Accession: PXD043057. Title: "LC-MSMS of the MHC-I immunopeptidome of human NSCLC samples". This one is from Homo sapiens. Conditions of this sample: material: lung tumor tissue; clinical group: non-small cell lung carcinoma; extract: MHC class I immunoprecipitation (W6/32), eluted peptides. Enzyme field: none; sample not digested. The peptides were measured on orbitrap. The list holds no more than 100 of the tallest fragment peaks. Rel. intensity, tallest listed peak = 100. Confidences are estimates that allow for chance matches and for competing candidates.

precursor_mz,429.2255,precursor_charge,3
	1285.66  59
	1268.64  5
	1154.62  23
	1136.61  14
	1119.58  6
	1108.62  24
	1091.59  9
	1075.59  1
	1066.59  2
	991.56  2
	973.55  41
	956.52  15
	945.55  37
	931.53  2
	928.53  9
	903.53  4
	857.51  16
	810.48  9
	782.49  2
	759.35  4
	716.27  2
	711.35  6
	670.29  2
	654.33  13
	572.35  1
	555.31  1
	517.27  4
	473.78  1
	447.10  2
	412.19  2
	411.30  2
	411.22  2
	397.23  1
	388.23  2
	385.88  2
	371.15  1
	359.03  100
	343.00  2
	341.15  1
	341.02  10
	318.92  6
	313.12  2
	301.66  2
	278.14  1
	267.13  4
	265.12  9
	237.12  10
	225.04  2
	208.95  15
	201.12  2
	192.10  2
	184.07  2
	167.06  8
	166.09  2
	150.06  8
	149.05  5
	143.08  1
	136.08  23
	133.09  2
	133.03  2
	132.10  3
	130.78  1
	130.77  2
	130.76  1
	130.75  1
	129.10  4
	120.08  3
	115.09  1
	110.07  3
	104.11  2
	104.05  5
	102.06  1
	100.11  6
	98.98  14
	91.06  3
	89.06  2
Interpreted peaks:
1285.66,parent
973.55,b7
945.55,a7
1108.62,a8
136.08,imm. Y
956.52,b7-NH3
1136.61,b8
810.48,b6
150.06,y1
1119.58,b8-NH3
104.05,imm. M
120.08,imm. F
782.49,a6
313.12,y2
670.29,y5
397.23,b6-NH3²⁺
Rank 1: RRRFPPYYM
How sure: strong, 95%
Next best: none close
Precursor error: -0.2 ppm | Bonds covered: 4 of 8 | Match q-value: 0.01 | Source protein: Y-box-binding protein 1 (YBX1, P67809) | Protein's organism: Homo sapiens | Observed mass: 1284.655 Da | Residues whose order the peaks leave open: R1-F4